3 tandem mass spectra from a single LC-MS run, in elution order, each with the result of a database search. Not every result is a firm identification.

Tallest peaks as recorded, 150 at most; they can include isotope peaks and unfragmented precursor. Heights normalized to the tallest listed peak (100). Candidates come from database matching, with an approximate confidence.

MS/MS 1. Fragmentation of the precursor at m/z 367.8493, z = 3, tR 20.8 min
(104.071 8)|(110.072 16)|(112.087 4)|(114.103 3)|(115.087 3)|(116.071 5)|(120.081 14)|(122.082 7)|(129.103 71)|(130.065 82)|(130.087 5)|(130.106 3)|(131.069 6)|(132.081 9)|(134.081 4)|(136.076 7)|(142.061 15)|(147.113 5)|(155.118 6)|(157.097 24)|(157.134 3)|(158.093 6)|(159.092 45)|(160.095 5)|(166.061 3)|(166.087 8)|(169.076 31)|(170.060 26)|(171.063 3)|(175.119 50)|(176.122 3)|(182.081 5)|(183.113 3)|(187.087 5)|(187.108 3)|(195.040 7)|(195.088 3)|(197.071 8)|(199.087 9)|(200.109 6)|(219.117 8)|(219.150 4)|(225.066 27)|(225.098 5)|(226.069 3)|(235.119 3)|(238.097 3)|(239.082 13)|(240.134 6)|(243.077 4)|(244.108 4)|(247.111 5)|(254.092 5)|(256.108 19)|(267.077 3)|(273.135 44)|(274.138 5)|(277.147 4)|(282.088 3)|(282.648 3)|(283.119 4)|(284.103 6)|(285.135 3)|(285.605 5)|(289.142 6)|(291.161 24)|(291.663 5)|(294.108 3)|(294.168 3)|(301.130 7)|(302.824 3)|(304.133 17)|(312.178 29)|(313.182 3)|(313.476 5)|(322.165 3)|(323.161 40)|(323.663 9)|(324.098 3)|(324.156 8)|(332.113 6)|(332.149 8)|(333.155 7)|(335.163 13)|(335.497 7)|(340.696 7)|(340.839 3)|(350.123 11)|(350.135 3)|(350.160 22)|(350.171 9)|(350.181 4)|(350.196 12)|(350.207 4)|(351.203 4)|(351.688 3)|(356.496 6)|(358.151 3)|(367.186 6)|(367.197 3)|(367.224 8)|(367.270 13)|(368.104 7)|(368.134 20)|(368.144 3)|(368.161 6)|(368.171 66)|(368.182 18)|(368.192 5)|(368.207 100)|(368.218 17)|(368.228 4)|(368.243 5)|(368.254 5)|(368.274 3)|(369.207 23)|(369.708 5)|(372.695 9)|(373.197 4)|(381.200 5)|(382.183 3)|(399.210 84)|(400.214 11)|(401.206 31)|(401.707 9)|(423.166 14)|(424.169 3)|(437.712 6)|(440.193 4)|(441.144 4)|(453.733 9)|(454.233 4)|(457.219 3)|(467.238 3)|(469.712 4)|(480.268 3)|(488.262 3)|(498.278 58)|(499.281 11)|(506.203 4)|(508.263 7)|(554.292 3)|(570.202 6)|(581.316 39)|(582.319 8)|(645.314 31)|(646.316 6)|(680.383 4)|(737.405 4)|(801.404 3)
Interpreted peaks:
110.072 → Imm-H
112.087 → Imm-R-NH3
158.093 → y(1)-NH3
159.092 → Imm-W
160.095 → Imm-W isotope
175.119 → y(1)
176.122 → y(1) isotope
200.109 → y(3) 2+
273.135 → a(2)
274.138 → a(2) isotope
283.119 → b(2)-H2O
284.103 → b(2)-NH3
291.161 → y(5)-CH4SO 2+
291.663 → y(5)-CH4SO 2+ isotope
294.168 → y(2)-H2O
301.130 → b(2)
304.133 → int GVM[Oxidation]
312.178 → y(2)
313.182 → y(2) isotope
323.161 → y(5) 2+
323.663 → y(5) 2+ isotope
340.696 → y(6)-CH4SO 2+
358.151 → b(3)
369.207 → y(7)-CH4SO 2+
369.708 → y(7)-CH4SO 2+ isotope
372.695 → y(6) 2+
373.197 → y(6) 2+ isotope
381.200 → y(3)-H2O
382.183 → y(3)-NH3
399.210 → y(3)
400.214 → y(3) isotope
401.206 → y(7) 2+
401.707 → y(7) 2+ isotope
440.193 → b(4)-NH3
457.219 → b(4)
480.268 → y(4)-H2O
498.278 → y(4)
499.281 → y(4) isotope
581.316 → y(5)-CH4SO
582.319 → y(5)-CH4SO isotope
645.314 → y(5)
646.316 → y(5) isotope
680.383 → y(6)-CH4SO
737.405 → y(7)-CH4SO
801.404 → y(7)
Top hit: NWGVM[Oxidation]VSHR (prob. 99%)
Chemical formula: C47H72N16O13S

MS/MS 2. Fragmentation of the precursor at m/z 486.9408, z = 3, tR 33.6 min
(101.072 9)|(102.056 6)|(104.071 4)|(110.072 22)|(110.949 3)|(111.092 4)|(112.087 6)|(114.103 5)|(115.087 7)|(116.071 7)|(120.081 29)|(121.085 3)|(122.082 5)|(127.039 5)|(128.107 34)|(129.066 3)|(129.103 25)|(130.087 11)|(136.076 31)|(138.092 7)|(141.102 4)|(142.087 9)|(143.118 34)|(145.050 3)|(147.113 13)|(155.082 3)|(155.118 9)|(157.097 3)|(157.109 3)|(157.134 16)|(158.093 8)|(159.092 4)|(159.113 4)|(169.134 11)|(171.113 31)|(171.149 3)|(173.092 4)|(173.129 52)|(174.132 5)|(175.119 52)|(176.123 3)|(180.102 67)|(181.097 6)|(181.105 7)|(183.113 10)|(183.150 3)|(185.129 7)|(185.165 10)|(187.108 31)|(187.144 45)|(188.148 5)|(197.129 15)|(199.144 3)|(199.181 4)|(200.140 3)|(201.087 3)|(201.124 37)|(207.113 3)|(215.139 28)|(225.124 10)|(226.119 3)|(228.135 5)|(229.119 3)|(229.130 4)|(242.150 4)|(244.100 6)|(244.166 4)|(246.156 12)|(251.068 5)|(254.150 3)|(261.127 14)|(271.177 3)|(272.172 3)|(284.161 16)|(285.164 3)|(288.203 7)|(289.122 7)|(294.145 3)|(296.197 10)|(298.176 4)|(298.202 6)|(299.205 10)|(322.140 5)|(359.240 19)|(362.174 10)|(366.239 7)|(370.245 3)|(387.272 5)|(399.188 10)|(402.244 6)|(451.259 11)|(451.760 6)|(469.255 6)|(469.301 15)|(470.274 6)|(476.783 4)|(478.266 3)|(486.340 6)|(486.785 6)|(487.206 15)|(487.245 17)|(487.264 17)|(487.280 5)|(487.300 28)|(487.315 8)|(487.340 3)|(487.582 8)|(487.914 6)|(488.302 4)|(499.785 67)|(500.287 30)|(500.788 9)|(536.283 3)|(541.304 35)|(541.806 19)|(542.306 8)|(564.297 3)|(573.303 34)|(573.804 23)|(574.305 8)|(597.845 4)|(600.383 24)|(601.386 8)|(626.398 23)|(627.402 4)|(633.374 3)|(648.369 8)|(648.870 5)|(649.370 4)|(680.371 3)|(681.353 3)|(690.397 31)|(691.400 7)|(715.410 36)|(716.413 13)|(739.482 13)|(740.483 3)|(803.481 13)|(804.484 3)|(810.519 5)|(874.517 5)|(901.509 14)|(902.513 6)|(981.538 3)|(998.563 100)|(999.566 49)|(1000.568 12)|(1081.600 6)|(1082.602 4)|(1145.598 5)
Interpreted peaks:
101.072 → Imm-Q
112.087 → Imm-R-NH3
157.109 → y(1)-H2O
158.093 → y(1)-NH3
173.129 → a(2)
174.132 → a(2) isotope
175.119 → y(1)
176.123 → y(1) isotope
183.113 → b(2)-H2O
201.124 → b(2)
229.130 → y(2)-NH3
246.156 → y(2)
296.197 → b(3)-H2O
359.240 → y(3)
362.174 → int TIM[Oxidation]
399.188 → int PK[Carboxymethyl]D
451.259 → y(7) 2+
451.760 → y(7) 2+ isotope
470.274 → y(4)-NH3
499.785 → y(8) 2+
500.287 → y(8) 2+ isotope
500.788 → y(8) 2+ 2nd isotope
541.304 → y(9)-CH4SO 2+
541.806 → y(9)-CH4SO 2+ isotope
542.306 → y(9)-CH4SO 2+ 2nd isotope
564.297 → y(9)-H2O 2+
573.303 → y(9) 2+
573.804 → y(9) 2+ isotope
574.305 → y(9) 2+ 2nd isotope
600.383 → y(5)
601.386 → y(5) isotope
648.369 → y(11)-CH4SO 2+
648.870 → y(11)-CH4SO 2+ isotope
649.370 → y(11)-CH4SO 2+ 2nd isotope
680.371 → y(11) 2+
715.410 → y(6)
716.413 → y(6) isotope
901.509 → y(7)
902.513 → y(7) isotope
981.538 → y(8)-NH3
998.563 → y(8)
999.566 → y(8) isotope
1000.568 → y(8) 2nd isotope
1081.600 → y(9)-CH4SO
1082.602 → y(9)-CH4SO isotope
1145.598 → y(9)
Top hit: VTIM[Oxidation]PK[Carboxymethyl]DIQLAR (prob. 75%)

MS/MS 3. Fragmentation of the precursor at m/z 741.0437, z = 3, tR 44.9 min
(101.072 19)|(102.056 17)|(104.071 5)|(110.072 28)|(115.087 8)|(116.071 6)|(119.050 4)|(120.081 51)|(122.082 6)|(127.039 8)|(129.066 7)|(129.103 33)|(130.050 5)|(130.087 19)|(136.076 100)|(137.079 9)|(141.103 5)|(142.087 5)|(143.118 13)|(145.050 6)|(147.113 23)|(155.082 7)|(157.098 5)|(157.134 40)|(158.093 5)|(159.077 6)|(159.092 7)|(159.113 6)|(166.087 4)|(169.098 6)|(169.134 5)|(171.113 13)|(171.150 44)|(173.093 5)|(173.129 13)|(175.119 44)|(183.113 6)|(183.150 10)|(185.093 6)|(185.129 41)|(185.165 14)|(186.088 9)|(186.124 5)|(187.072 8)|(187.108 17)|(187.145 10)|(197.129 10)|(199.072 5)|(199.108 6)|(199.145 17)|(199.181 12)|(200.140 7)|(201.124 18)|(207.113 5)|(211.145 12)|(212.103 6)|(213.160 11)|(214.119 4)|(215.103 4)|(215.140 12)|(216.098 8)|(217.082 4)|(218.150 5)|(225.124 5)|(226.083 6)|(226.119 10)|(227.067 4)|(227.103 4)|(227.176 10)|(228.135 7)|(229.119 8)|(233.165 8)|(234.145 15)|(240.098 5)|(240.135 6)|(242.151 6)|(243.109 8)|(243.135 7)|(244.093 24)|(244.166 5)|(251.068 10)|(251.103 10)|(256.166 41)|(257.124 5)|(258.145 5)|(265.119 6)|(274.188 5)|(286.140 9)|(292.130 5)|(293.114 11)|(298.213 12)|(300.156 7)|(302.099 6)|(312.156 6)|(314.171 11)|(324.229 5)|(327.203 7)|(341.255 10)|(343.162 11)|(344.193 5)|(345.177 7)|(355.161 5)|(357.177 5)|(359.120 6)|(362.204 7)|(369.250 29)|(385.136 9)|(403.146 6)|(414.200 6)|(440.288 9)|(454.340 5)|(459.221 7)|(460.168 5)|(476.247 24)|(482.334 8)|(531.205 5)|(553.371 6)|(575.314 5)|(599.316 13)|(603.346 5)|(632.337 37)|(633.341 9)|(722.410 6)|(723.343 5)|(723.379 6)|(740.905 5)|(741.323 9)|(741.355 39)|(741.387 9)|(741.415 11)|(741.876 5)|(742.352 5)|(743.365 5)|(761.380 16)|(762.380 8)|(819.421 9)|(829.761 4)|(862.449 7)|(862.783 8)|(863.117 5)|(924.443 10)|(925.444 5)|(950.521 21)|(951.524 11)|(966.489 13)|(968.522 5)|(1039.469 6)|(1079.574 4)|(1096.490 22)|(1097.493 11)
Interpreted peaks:
101.072 → Imm-Q
102.056 → Imm-E
129.103 → y(1)-H2O
130.087 → y(1)-NH3
136.076 → Imm-Y
137.079 → Imm-Y isotope
147.113 → y(1)
157.134 → a(2)
173.093 → y(3)-NH3 2+
185.129 → b(2)
226.083 → int GGE-H2O
234.145 → y(2)
244.093 → int GGE
256.166 → b(3)
286.140 → int IGD
298.213 → int IAL
300.156 → int GEI
341.255 → a(4)
344.193 → y(3)-H2O
345.177 → y(3)-NH3
357.177 → int GGEI
359.120 → int N[Deamidated]GGE
362.204 → y(3)
369.250 → b(4)
454.340 → a(5)
459.221 → y(4)-NH3
476.247 → y(4)
482.334 → b(5)
553.371 → b(6)
575.314 → y(5)
632.337 → y(6)
633.341 → y(6) isotope
743.365 → y(7)-H2O
761.380 → y(7)
762.380 → y(7) isotope
924.443 → y(8)
925.444 → y(8) isotope
1039.469 → y(9)
1096.490 → y(10)
1097.493 → y(10) isotope
Top hit: AIALLATN[Deamidated]GGEIGDYEGVNQSK (prob. 90%)
Chemical formula: C95H153N25O36

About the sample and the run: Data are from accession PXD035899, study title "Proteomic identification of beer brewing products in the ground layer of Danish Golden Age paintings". Palaeoproteomic analysis of the ground layer of canvas paintings from the Danish Golden Age, to identify the protein-based materials used. Samples from ten paintings were digested and measured by LC-MS/MS alongside laboratory blanks, and the data were also processed with a metabolomics workflow. Sample conditions: material: painting ground layer (canvas). Enzyme used for proteolysis: trypsin. Data were collected with HCD fragmentation on Q Exactive HF.